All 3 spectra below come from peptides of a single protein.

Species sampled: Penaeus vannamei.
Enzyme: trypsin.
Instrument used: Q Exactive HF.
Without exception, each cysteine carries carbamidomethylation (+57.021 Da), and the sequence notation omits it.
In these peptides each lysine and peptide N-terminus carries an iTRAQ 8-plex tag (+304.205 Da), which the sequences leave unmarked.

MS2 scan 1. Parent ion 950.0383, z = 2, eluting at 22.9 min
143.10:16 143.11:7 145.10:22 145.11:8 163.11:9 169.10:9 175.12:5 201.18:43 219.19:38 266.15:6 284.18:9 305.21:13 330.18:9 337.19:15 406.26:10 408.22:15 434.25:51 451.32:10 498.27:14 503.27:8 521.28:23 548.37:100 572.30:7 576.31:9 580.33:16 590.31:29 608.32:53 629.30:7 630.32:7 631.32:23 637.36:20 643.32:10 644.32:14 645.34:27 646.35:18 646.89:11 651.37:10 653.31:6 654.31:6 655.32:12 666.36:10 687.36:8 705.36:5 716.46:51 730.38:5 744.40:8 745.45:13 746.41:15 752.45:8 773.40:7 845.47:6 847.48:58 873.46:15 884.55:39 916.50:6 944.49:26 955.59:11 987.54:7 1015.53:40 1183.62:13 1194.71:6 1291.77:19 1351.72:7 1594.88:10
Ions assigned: 451.32 y1 +K, 548.37 y2 +P, 716.46 y4 +PA, 884.55 y6 +PA, 955.59 y7 +A, 1194.71 y10 +PAA, 1291.77 y11 +P, 434.25 b1 +E, 521.28 b2 +S, 608.32 b3 +S, 705.36 b4 +P, 873.46 b6 +PA, 944.49 b7 +A, 1015.53 b8 +A, 1183.62 b10 +PA, 1351.72 b12 +PA, 503.27 b2-H2O, 590.31 b3-H2O, 687.36 b4-H2O, 406.26 a1, 580.33 a3, 916.50 a7, 987.54 a8, 169.10 internal-PA, 266.15 internal-PPA, 337.19 internal-PPAA, 408.22 internal-PPAAA
Interpretation: ESSPPAAAPAPAPK
Estimated confidence: 99%
Next best: none found

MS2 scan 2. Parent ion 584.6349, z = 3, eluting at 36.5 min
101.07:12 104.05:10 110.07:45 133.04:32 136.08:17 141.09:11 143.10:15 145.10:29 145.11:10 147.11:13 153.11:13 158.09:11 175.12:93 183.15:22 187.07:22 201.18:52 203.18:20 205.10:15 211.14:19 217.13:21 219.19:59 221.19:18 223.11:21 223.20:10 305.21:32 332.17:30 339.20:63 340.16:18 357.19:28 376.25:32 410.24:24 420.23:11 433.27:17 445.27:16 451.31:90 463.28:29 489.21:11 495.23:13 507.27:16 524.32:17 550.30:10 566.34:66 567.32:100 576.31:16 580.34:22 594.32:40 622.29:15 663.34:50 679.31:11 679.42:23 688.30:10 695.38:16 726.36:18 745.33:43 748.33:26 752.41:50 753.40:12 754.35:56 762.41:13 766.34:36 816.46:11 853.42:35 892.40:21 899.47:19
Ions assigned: 451.31 y1 +K, 566.34 y2 +D, 695.38 y3 +E, 752.41 y4 +G, 899.47 y5 +F, 376.25 b1 +A, 463.28 b2 +S, 594.32 b3 +M, 754.35 b4 +C, 853.42 b5 +V, 445.27 b2-H2O, 576.31 b3-H2O, 726.36 a4, 104.05 M immonium, 133.04 C(cam) immonium, 305.21 whole tag
Interpretation: ASMCVFGEDK
Estimated confidence: 99%
Next best: none found

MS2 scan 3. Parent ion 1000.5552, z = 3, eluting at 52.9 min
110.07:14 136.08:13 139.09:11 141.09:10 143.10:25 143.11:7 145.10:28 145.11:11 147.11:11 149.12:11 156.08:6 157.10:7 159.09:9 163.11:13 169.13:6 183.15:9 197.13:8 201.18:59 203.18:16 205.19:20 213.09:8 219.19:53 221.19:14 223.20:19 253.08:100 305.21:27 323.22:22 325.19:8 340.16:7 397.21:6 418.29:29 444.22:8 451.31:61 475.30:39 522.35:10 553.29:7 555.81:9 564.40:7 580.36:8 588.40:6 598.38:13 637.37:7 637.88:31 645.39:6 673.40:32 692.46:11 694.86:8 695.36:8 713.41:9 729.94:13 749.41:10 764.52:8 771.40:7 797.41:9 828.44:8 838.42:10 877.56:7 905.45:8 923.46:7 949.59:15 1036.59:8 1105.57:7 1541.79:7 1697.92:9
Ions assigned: 451.31 y1 +K, 598.38 y2 +F, 713.41 y3 +D, 828.44 y4 +D, 1541.79 y11, 771.40 y11 2+, 949.59 b3 +PKD, 475.30 b3 2+, 580.36 b5 2+ +PL, 637.88 b6 2+ +D, 673.40 b7 2+ +A, 729.94 b8 2+ +L, 340.16 internal-PAGN, 397.21 internal-PLDA, 645.39 internal-KDP
Interpretation: PKDPLDALPAGNFNLDDFK
Estimated confidence: 99%
Next best: none found

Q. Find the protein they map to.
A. Elongation factor 1-gamma (C7M84_022687, A0A3R7NDA8).

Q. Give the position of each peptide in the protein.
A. ESSPPAAAPAPAPK (250-263), PKDPLDALPAGNFNLDDFK (264-282), ASMCVFGEDK (345-354).

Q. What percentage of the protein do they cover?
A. Residues covered: 43; residues in the protein: 423; coverage: 10%.